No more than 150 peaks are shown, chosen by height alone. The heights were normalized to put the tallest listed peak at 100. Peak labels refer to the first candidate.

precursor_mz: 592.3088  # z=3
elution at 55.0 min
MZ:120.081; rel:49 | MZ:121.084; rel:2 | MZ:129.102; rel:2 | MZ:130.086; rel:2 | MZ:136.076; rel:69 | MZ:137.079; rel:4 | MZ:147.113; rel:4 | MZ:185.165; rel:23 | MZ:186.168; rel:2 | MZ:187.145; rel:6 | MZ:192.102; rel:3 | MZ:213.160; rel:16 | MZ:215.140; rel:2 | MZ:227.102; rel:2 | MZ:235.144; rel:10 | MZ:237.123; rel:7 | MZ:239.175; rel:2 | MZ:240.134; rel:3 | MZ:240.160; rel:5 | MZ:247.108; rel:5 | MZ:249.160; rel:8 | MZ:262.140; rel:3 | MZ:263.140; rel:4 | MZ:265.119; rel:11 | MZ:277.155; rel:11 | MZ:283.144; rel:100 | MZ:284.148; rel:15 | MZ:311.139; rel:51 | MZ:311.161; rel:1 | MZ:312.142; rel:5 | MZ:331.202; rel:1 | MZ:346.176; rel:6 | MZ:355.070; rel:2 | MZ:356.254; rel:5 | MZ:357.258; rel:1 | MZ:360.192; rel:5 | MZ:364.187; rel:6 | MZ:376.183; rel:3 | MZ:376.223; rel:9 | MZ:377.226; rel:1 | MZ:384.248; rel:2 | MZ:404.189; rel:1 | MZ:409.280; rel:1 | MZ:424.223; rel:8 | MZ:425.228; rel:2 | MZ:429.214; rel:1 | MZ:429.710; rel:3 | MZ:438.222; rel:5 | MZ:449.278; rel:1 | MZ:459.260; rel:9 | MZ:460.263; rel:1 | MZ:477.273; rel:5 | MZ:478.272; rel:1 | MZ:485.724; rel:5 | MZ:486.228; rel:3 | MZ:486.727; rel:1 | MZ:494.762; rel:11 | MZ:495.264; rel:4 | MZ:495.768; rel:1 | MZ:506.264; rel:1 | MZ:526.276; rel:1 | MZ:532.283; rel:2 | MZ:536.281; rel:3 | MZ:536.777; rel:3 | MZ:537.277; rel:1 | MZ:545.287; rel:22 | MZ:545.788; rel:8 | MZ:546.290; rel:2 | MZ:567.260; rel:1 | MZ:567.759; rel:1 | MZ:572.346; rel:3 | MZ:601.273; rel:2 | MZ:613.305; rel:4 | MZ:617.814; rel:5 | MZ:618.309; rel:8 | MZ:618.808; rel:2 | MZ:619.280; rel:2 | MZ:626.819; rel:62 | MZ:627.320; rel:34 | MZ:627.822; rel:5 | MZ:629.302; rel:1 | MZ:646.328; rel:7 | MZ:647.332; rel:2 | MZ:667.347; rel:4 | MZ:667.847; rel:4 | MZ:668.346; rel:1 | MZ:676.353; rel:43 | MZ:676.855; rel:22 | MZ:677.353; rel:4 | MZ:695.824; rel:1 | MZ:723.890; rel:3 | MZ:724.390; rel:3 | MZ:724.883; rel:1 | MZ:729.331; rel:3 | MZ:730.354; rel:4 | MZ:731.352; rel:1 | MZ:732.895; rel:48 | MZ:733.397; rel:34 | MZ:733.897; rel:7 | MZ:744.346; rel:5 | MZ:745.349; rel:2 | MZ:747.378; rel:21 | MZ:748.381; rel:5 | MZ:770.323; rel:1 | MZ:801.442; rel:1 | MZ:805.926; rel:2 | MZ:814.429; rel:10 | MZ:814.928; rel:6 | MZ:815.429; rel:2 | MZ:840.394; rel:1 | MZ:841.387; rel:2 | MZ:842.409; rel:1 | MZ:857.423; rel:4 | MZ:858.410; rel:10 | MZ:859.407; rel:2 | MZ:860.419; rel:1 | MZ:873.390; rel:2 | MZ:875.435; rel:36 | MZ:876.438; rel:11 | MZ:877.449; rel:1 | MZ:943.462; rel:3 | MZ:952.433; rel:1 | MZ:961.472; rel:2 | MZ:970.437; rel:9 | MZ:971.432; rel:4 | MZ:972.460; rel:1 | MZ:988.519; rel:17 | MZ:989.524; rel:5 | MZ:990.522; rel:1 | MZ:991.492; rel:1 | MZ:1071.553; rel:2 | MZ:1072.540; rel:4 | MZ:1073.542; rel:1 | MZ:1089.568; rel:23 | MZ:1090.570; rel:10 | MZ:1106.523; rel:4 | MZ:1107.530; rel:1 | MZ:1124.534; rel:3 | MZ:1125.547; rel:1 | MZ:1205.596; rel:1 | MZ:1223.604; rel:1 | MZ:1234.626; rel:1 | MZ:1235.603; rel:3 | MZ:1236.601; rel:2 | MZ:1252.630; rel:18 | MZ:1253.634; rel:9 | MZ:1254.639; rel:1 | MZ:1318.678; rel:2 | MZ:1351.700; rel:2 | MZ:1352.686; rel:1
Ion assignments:
mz,ion
120.081,imm F
121.084,imm F iso1
129.102,y1-H2O
130.086,y1-NH3
136.076,imm Y
137.079,imm Y iso1
147.113,y1
185.165,int(LV-CO)
186.168,int(LV-CO) iso1
187.145,int(TI-CO)
213.160,int(LV)
215.140,int(TI)
235.144,int(VY-CO)
237.123,int(YT-CO)
247.108,int(YT-H2O)
249.160,int(YL-CO)
262.140,y2
263.140,int(VY)
265.119,int(YT)
277.155,int(YL)
283.144,a2
284.148,a2 iso1
311.139,b2
312.142,b2 iso1
346.176,int(VYT-H2O)
364.187,int(VYT)
376.183,y3
376.223,int(YLV)
377.226,int(YLV) iso1
424.223,b3
425.228,b3 iso1
429.214,y7-H2O^2
429.710,y7-NH3^2
438.222,y7^2
477.273,int(LVYT)
494.762,y8^2
495.264,y8^2 iso1
495.768,y8^2 iso2
506.264,int(YTIQ)
532.283,y4
536.281,y9-H2O^2
536.777,y9-NH3^2
537.277,y9-NH3^2 iso1
545.287,y9^2
545.788,y9^2 iso1
546.290,y9^2 iso2
617.814,y10-H2O^2
618.309,y10-NH3^2
618.808,y10-NH3^2 iso1
626.819,y10^2
627.320,y10^2 iso1
627.822,y10^2 iso2
629.302,y5-NH3
646.328,y5
647.332,y5 iso1
667.347,y11-H2O^2
667.847,y11-H2O^2 iso1
668.346,y11-H2O^2 iso2
676.353,y11^2
676.855,y11^2 iso1
677.353,y11^2 iso2
723.890,y12-H2O^2
724.390,y12-H2O^2 iso1
730.354,y6-NH3
731.352,y6-NH3 iso1
732.895,y12^2
733.397,y12^2 iso1
733.897,y12^2 iso2
747.378,y6
748.381,y6 iso1
814.429,y13^2
814.928,y13^2 iso1
815.429,y13^2 iso2
857.423,y7-H2O
858.410,y7-NH3
859.407,y7-NH3 iso1
875.435,y7
876.438,y7 iso1
877.449,y7 iso2
988.519,y8
989.524,y8 iso1
990.522,y8 iso2
1071.553,y9-H2O
1072.540,y9-NH3
1073.542,y9-NH3 iso1
1089.568,y9
1090.570,y9 iso1
1234.626,y10-H2O
1235.603,y10-NH3
1236.601,y10-NH3 iso1
1252.630,y10
1253.634,y10 iso1
1254.639,y10 iso2
1351.700,y11
Plausible peptides:
1. FYLVYTIQTNRNDK - firm
Calculated mass: 1773.9050 Da; Error: -0.2 ppm; Explained intensity: 89%; Backbone bonds with an ion: 13 of 13; Taxon: Homo sapiens

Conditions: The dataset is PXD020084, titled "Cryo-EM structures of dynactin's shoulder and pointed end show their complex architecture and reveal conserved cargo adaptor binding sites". Sample species: Homo sapiens. The sample: run type: fraction series; material: purified dynactin complex from brain; treatment: BS3 crosslinking; dose: 1.5 mM BS3; time: 2 hours crosslinking at 4 °C; extract: strong cation exchange crosslink enrichment; fraction: SCX fractions 16-17. Digestion of the proteins employed trypsin. Acquisition was done on Orbitrap Fusion Lumos.